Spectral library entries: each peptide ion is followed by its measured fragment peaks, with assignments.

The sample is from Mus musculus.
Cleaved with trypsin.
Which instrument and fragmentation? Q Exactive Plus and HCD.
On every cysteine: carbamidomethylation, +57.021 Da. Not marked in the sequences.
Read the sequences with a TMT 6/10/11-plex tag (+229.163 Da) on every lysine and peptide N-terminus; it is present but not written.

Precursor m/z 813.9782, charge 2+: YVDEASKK
110.071 / 15.0
136.075 / 13.6 (imm(Y))
156.123 / 6.8
158.136 / 8.2
159.133 / 7.5
173.149 / 5.9
174.054 / 7.0
175.118 / 14.6
175.156 / 6.5
176.159 / 7.4
186.087 / 7.2
188.159 / 5.1
229.129 / 5.1
230.169 / 100.0 (whole tag)
246.155 / 18.3
262.659 / 14.2
276.657 / 19.3
306.176 / 6.8
311.167 / 18.9
320.173 / 16.5
344.166 / 8.1
344.211 / 9.4
346.686 / 11.2
355.691 / 8.2
365.237 / 12.0 (a1)
376.274 / 12.3 (y1)
387.254 / 7.0
393.232 / 25.0 (b1)
397.210 / 14.4
415.248 / 21.9
438.730 / 5.0
439.229 / 5.7
492.300 / 8.9 (b2)
510.824 / 11.5 (y5++)
524.312 / 8.3
552.307 / 12.9
560.276 / 28.0
600.785 / 6.3
607.326 / 20.1 (b3)
618.374 / 5.1
635.857 / 5.3
639.340 / 9.0
646.813 / 4.9
659.344 / 17.1
701.831 / 5.9
710.376 / 6.8
736.367 / 7.0 (b4)
736.424 / 6.2
805.479 / 9.1
820.561 / 5.9 (y3)
822.405 / 9.1
823.411 / 9.5
891.598 / 5.8 (y4)
1007.484 / 8.3
1020.640 / 11.1 (y5)
1021.640 / 12.2 (y5 isotope)
1094.517 / 4.7
1095.521 / 6.1
1136.671 / 10.7
1235.736 / 10.5
1398.797 / 6.5
1469.836 / 17.0
1470.838 / 35.4
1472.847 / 31.4
Confidence in the match: 0.90

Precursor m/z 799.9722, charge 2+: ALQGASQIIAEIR
101.071 / 4.5 (imm(Q))
110.071 / 8.0
120.080 / 7.0
136.075 / 7.8
156.112 / 5.5
158.092 / 11.6 (y1-NH3)
159.091 / 9.5
173.149 / 6.0
175.118 / 49.9 (y1)
176.159 / 4.3
185.128 / 4.7 (int IA)
186.152 / 4.3
188.159 / 8.9
198.086 / 4.8 (int SQ-H2O)
201.086 / 5.7 (int AE)
216.097 / 8.5 (int SQ)
230.169 / 100.0 (whole tag)
248.180 / 10.8
271.175 / 12.1 (y2-NH3)
273.211 / 31.0 (a1)
288.201 / 58.7 (y2)
301.206 / 56.8 (b1)
314.170 / 4.5 (int IAE)
315.258 / 7.9
335.706 / 7.6
343.253 / 9.5
344.156 / 4.0 (int QGAS)
376.274 / 15.7
379.221 / 4.7
386.294 / 12.7 (a2)
414.289 / 32.3 (b2)
415.248 / 4.4
434.246 / 7.4
488.279 / 8.4 (y4)
499.792 / 8.6
514.353 / 4.6 (a3)
542.347 / 22.0 (b3)
555.331 / 9.6
599.367 / 13.7 (b4)
601.361 / 4.7 (y5)
633.390 / 4.1
642.410 / 4.5 (a5)
666.326 / 4.3
670.405 / 16.6 (b5)
700.453 / 5.9
757.436 / 7.0 (b6)
774.462 / 4.0
791.461 / 7.2 (precursor-NH3++)
867.482 / 5.5 (b7-H2O)
885.494 / 25.2 (b7)
929.534 / 7.0 (y8)
998.576 / 14.4 (b8)
1045.615 / 5.5
1057.593 / 19.7 (y10)
1111.660 / 7.2 (b9)
1168.627 / 6.3 (y11-NH3)
1182.705 / 4.9 (b10)
1185.654 / 13.5 (y11)
1298.733 / 16.2 (y12)
1311.738 / 9.7 (b11)
1369.778 / 8.4
1424.786 / 4.4
1440.805 / 8.2
1441.808 / 25.7
Confidence in the match: 0.99

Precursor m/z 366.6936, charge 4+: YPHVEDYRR
110.071 / 43.7 (imm(H))
112.087 / 5.4 (imm(R-NH3))
115.087 / 2.8
116.071 / 3.3
119.049 / 3.3
136.075 / 30.9 (imm(Y))
157.108 / 3.1 (y1-H2O)
158.092 / 4.0 (y1-NH3)
175.118 / 36.5 (y1)
176.095 / 3.0
177.099 / 8.2
183.123 / 4.8
201.123 / 5.4 (int VE-CO)
206.092 / 6.0
207.124 / 3.8 (int PH-CO)
209.139 / 4.5 (int HV-CO)
229.118 / 3.2 (int VE)
230.126 / 4.4
230.170 / 40.3 (whole tag)
230.618 / 3.3
231.146 / 14.1
235.118 / 5.5 (int PH)
235.659 / 6.6
237.134 / 2.7 (int HV)
239.131 / 11.2 (y3-NH3++)
243.165 / 5.1
244.163 / 4.6
244.665 / 49.6
245.180 / 6.2
246.164 / 54.2
247.196 / 5.3
247.644 / 100.0 (y3++)
249.177 / 2.8
256.149 / 14.8
261.175 / 3.8
262.207 / 4.3
263.191 / 2.8
270.213 / 3.1
272.171 / 4.3
273.175 / 8.0
292.180 / 5.0
300.178 / 32.2
303.144 / 12.3
305.158 / 4.3 (y4++)
314.175 / 26.6 (b3++)
314.193 / 7.4 (y2-NH3)
320.171 / 4.6 (int YR)
338.181 / 11.8
349.206 / 7.7
363.708 / 2.8 (b4++)
369.679 / 4.6 (y5++)
376.274 / 5.6
393.232 / 70.1 (b1)
419.213 / 15.8 (y6++)
446.269 / 2.6
477.256 / 4.4 (y3-NH3)
485.744 / 4.8 (b6++)
487.743 / 4.5 (y7++)
490.285 / 17.1 (b2)
538.836 / 2.8
592.283 / 3.0 (y4-NH3)
599.349 / 3.9 (a3)
627.344 / 12.9 (b3)
721.327 / 3.6 (y5-NH3)
Confidence in the match: 0.99